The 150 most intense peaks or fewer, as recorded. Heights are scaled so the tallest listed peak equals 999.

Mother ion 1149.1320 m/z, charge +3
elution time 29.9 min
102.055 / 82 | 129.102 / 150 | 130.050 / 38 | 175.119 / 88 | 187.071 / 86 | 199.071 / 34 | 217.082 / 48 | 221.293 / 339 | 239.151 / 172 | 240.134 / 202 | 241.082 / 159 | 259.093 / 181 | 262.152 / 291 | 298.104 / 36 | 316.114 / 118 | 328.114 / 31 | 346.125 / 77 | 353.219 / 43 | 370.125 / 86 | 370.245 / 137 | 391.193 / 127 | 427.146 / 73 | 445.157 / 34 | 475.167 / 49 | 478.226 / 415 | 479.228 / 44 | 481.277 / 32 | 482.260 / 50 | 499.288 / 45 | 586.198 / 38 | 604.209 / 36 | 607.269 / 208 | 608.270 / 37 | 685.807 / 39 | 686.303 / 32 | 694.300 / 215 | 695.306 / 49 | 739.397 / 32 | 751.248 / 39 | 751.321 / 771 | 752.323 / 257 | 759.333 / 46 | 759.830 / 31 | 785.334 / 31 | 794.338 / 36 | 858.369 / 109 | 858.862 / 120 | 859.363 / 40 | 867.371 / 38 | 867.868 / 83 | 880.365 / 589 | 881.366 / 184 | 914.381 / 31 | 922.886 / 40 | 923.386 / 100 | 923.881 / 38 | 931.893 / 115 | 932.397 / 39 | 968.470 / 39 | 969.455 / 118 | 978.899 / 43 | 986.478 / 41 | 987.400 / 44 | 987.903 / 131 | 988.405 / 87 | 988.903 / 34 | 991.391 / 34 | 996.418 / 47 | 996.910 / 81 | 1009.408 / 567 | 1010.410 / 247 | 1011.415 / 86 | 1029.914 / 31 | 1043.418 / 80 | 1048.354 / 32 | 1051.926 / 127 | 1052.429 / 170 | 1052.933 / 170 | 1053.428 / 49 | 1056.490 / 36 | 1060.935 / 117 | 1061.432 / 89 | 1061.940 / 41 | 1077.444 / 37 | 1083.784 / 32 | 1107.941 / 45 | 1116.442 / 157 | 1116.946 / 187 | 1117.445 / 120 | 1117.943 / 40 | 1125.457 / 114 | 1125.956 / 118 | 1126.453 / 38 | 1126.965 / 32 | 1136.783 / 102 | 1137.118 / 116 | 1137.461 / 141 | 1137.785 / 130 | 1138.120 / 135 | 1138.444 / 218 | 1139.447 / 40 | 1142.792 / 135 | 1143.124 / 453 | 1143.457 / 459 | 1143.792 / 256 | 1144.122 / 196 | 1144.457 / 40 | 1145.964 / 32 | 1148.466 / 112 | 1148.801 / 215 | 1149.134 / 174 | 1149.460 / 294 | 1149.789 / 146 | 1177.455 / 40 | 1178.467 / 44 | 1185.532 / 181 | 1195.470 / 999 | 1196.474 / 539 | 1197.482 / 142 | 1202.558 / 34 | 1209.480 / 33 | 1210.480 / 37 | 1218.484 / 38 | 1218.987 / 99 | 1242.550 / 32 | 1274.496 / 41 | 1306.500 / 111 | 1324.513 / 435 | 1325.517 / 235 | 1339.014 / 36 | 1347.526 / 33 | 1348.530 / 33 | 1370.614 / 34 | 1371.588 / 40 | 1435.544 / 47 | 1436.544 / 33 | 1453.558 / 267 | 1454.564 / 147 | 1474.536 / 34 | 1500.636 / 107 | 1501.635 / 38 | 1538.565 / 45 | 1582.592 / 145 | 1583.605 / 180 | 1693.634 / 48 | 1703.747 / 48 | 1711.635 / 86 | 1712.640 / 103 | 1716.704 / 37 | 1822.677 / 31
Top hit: QKIEKEDDSEGEESEEEEEGEEEGSESESR at M+1 (strong, 90%)
Modified residues: none | Chemical formula: C133H206N36O71 | Theoretical neutral mass: 3443.3616 Da | Protein match: SWI/SNF-related matrix-associated actin-dependent regulator of chromatin subfamily A member 4 (SMARCA4, P51532) | Location: 1562-1591
Matched peaks: 102.055 E immonium | 175.119 y1 | 187.071 int. EG | 199.071 int. SE-H2O | 217.082 int. SE | 239.151 b2-H2O | 240.134 b2-NH3 | 241.082 int. EE-H2O | 259.093 int. EE | 262.152 y2 | 298.104 int. EGE-H2O | 316.114 int. EGE | 328.114 int. EES-H2O | 346.125 int. EES | 353.219 b3-NH3 | 370.245 b3 | 391.193 y3 | 445.157 int. EGEE | 475.167 int. EESE | 478.226 y4 | 479.228 y4 13C | 481.277 b4-H2O | 482.260 b4-NH3 | 499.288 b4 | 607.269 y5 | 608.270 y5 13C | 685.807 b12-H2O++ | 686.303 b12-H2O++ 13C | 694.300 y6 | 695.306 y6 13C | 739.397 b6-NH3 | 751.321 y7 | 752.323 y7 13C | 759.333 b13++ | 759.830 b13++ 13C | 794.338 b14-NH3++ | 858.369 b15-H2O++ | 867.371 b15++ | 867.868 b15++ 13C | 880.365 y8 | 881.366 y8 13C | 922.886 b16-H2O++ | 923.386 b16-NH3++ | 923.881 b16-NH3++ 13C | 931.893 b16++ | 932.397 b16++ 13C | 968.470 b8-H2O | 969.455 b8-NH3 | 986.478 b8 | 987.400 b17-H2O++ | 987.903 b17-NH3++ | 988.405 b17-NH3++ 13C | 988.903 b17-NH3++ 13C2 | 991.391 y9-H2O | 996.418 b17++ | 1009.408 y9 | 1010.410 y9 13C | 1011.415 y9 13C2 | 1051.926 b18-H2O++ | 1052.429 b18-H2O++ 13C | 1052.933 b18-H2O++ 13C2 | 1053.428 b18-H2O++ 13C3 | 1056.490 b9-NH3 | 1060.935 b18++ | 1061.432 b18++ 13C | 1061.940 b18++ 13C2 | 1116.442 b19-H2O++ | 1116.946 b19-H2O++ 13C | 1117.445 b19-H2O++ 13C2 | 1117.943 b19-H2O++ 13C3 | 1125.457 b19++ | 1125.956 b19++ 13C | 1126.453 b19++ 13C2 | 1126.965 b19++ 13C3 | 1142.792 p-H2O+++ | 1143.124 p-NH3+++ | 1143.457 p-NH3+++ 13C | 1143.792 p-NH3+++ 13C2 | 1144.122 p-NH3+++ 13C3 | 1148.801 p+++ | 1149.134 p+++ 13C | 1149.460 p+++ 13C2 | 1149.789 p+++ 13C3 | 1177.455 y11-H2O | 1178.467 y11-H2O 13C | 1185.532 b10-NH3 | 1195.470 y11 | 1196.474 y11 13C | 1197.482 y11 13C2 | 1202.558 b10 | 1209.480 b21-H2O++ | 1218.484 b21++ | 1218.987 b21++ 13C | 1242.550 b11-NH3 | 1274.496 b22-NH3++ | 1306.500 y12-H2O | 1324.513 y12 | 1325.517 y12 13C | 1347.526 b23++ | 1370.614 b12-H2O | 1371.588 b12-NH3 | 1435.544 y13-H2O | 1436.544 y13-H2O 13C | 1453.558 y13 | 1454.564 y13 13C | 1500.636 b13-NH3 | 1501.635 b13-NH3 13C | 1582.592 y14 | 1583.605 b28-NH3++ | 1693.634 y15-H2O | 1711.635 y15 | 1712.640 y15 13C | 1716.704 b15-NH3 | 1822.677 y16-H2O

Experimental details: In terms of species, the sample is from Homo sapiens. Sample details: material: bladder tissue; method: LC-MS/MS, Q Exactive HF. Cleaved with trypsin. The method of fragmentation was HCD.